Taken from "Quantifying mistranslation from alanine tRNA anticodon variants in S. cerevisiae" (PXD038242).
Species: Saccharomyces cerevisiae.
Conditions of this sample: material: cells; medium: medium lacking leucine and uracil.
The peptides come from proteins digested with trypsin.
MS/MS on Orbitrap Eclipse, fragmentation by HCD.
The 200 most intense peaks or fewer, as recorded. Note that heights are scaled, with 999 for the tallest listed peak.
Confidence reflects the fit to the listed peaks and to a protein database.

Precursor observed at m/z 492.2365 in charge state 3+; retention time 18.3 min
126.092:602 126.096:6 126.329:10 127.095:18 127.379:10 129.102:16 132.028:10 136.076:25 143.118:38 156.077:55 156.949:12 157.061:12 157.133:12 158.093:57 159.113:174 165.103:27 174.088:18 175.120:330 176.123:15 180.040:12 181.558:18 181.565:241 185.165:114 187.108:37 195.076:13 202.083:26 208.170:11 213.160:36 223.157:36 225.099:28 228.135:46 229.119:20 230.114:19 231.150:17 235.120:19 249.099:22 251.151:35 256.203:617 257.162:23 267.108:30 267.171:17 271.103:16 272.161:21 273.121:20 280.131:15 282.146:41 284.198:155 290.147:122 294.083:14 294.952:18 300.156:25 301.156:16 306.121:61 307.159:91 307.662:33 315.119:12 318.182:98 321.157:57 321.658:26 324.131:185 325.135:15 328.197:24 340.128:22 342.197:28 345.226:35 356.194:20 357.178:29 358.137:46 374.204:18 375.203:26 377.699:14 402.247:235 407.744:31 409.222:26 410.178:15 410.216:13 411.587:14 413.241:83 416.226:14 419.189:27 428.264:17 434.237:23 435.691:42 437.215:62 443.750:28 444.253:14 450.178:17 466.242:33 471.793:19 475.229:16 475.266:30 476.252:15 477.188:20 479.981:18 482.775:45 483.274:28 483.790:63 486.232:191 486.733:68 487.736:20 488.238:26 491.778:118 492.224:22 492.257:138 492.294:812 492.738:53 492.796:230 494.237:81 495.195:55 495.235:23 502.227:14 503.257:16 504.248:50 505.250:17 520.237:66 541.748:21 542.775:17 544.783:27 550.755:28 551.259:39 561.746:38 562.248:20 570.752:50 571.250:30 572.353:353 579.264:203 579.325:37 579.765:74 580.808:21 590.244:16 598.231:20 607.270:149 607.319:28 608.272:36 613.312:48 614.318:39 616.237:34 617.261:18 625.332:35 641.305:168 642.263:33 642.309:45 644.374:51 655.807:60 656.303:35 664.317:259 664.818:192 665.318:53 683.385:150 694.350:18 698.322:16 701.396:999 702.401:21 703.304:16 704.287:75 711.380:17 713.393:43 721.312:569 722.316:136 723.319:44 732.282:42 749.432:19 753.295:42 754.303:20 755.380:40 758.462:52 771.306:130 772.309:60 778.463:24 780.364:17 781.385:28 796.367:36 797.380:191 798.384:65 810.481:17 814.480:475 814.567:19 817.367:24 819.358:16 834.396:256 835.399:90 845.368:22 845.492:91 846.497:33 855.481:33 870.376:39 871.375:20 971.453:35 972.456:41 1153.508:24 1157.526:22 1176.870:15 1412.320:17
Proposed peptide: FK(ac)GEHINSTEDR (firm, 99%)
Modifications: acetylation on K2; Chemical formula: C62H95N19O23; Calculated mass: 1473.6848 Da; Precursor error: +1.9 ppm; Matched intensity: 38%; Bond coverage: 11 of 11; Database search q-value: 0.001; Protein's organism: Saccharomyces cerevisiae; Peptide ends: one end was not made by the enzyme; Order not shown by the fragments: none
Peak annotations: 126.092 Imm-K(ac)-NH3, 127.095 Imm-K(ac)-NH3 13C, 143.118 Imm-K(ac), 158.093 y1-NH3, 175.120 y1, 176.123 y1 13C, 273.121 y2-NH3, 290.147 y2, 306.121 int(GEH-H2O), 318.182 b2, 321.157 b5²⁺, 321.658 b5²⁺ 13C, 324.131 int(GEH), 325.135 int(GEH) 13C, 357.178 int(K(ac)GE), 375.203 b3, 377.699 b6²⁺, 419.189 y3, 437.215 int(GEHI), 476.252 a4, 486.232 y8²⁺, 486.733 y8²⁺ 13C, 494.237 int(K(ac)GEH), 502.227 y4-H2O, 504.248 b4, 505.250 b4 13C, 520.237 y4, 541.748 y9-H2O²⁺, 550.755 y9²⁺, 551.259 y9²⁺ 13C, 570.752 y10-NH3²⁺, 571.250 y10-NH3²⁺ 13C, 579.264 y10²⁺, 579.765 y10²⁺ 13C, 590.244 y5-NH3, 607.270 y5, 608.272 y5 13C, 613.312 a5, 614.318 a5 13C, 641.305 b5, 642.309 b5 13C, 655.807 y11-NH3²⁺, 656.303 y11-NH3²⁺ 13C, 664.317 y11²⁺, 664.818 y11²⁺ 13C, 665.318 y11²⁺ 13C2, 703.304 y6-H2O, 704.287 y6-NH3, 721.312 y6, 722.316 y6 13C, 723.319 y6 13C2, 817.367 y7-NH3, 834.396 y7, 835.399 y7 13C, 971.453 y8, 972.456 y8 13C, 1157.526 y10